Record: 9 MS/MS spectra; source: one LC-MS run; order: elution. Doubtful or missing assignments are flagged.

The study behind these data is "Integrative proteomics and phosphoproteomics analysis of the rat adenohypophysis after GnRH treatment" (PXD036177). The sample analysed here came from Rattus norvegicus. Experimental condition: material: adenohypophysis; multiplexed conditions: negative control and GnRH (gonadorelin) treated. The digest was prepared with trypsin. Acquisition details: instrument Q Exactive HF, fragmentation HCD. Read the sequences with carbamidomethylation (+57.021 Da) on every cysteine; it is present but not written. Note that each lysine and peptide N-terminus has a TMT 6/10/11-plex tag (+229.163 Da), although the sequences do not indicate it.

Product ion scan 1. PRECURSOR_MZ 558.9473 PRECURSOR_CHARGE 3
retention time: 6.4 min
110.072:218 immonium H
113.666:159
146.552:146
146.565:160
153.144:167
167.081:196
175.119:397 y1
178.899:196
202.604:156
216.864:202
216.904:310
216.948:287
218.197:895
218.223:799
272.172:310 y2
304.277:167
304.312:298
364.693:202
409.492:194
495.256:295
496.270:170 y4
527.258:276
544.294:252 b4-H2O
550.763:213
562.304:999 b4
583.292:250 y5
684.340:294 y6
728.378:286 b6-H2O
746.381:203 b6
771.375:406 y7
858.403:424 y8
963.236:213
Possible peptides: {"ASSSPSASSTSSHPR": "almost certain, 99%"}

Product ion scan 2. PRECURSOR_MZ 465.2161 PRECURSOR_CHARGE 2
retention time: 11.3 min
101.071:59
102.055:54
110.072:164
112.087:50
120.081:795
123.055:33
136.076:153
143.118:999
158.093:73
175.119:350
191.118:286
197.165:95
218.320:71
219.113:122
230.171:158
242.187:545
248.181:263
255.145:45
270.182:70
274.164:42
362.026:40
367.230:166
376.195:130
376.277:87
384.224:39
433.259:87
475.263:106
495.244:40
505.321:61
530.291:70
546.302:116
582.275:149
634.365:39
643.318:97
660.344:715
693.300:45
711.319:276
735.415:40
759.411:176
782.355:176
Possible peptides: none found

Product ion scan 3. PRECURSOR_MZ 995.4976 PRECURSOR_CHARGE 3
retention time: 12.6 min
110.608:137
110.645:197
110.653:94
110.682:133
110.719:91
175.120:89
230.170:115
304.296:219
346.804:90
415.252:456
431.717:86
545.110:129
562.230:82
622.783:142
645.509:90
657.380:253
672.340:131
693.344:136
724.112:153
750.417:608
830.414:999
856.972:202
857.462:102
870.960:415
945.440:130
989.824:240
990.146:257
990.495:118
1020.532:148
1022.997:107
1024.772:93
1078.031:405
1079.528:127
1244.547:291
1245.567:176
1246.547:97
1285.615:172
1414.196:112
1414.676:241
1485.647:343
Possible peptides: unidentified

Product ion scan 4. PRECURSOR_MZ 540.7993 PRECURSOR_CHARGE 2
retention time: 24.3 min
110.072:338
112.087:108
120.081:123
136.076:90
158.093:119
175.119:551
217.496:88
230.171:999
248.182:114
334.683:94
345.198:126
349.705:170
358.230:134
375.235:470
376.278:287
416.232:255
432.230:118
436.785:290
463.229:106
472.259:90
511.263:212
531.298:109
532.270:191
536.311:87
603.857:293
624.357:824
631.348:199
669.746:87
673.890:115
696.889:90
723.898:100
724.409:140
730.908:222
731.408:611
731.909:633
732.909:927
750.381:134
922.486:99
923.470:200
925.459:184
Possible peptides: unidentified

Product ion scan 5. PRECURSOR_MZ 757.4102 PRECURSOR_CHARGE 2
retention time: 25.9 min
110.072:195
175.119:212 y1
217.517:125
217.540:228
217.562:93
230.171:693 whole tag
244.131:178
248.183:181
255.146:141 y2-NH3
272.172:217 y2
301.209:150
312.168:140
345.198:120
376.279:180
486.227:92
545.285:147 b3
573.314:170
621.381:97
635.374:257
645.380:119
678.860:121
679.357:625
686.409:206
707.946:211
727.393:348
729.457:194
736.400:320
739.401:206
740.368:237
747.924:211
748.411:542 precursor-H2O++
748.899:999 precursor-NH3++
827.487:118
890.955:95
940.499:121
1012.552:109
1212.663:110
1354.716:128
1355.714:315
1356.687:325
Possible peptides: {"GEENLAGWRPR": "about even, 40%"}

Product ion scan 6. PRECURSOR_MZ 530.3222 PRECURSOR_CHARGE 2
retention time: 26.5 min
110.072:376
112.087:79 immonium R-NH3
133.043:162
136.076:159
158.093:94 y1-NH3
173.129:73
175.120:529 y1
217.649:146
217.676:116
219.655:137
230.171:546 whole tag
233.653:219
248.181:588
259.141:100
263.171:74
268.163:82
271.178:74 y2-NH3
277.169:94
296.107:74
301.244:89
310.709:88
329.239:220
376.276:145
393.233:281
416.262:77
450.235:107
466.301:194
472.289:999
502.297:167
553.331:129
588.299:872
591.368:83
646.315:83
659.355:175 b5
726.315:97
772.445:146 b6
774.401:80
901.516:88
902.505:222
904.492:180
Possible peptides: {"ATAGELLR": "more likely than not, 65%", "NVTDIIR": "less likely, 5%"}
More than one peptide fits the precursor and some of the fragments.

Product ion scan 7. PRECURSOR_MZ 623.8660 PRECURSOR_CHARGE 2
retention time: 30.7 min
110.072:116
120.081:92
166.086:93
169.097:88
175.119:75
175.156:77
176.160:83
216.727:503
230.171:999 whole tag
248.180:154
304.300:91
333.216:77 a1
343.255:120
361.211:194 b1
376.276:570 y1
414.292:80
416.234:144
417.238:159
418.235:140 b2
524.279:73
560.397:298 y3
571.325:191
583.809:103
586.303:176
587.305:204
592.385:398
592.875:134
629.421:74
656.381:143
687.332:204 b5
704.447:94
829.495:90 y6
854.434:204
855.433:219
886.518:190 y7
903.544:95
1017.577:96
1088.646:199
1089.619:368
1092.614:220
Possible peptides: {"MGPGDLAK": "about even, 60%"}

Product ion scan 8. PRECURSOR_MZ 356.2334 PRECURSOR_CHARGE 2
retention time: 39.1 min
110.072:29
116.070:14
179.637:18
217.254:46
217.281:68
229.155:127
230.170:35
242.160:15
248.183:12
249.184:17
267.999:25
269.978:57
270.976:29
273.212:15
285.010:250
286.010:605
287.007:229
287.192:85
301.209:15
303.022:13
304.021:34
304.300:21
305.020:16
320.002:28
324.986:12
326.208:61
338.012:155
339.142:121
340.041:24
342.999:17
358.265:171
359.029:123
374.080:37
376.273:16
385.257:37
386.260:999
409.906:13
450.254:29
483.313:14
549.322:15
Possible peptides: none found

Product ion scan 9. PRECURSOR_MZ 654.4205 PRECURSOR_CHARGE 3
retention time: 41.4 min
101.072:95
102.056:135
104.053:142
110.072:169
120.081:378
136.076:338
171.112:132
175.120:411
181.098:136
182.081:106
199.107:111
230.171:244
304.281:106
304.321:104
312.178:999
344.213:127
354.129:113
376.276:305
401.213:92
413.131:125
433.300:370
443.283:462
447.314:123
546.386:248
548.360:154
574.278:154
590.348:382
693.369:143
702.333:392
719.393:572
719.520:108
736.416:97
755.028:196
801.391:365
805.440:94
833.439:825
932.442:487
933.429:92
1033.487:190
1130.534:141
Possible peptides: no reliable match
Several fragments fit a peptide of similar m/z: NVFENPTMVQFDHR [z=3] - 175.12 is y1 | 312.18 is y2 | 443.28 is b2 | 590.35 is b3 | 702.33 is y5 | 719.39 is b4 | 833.44 is b5 | 932.44 is y7 | 1033.49 is y8 | 1130.53 is y9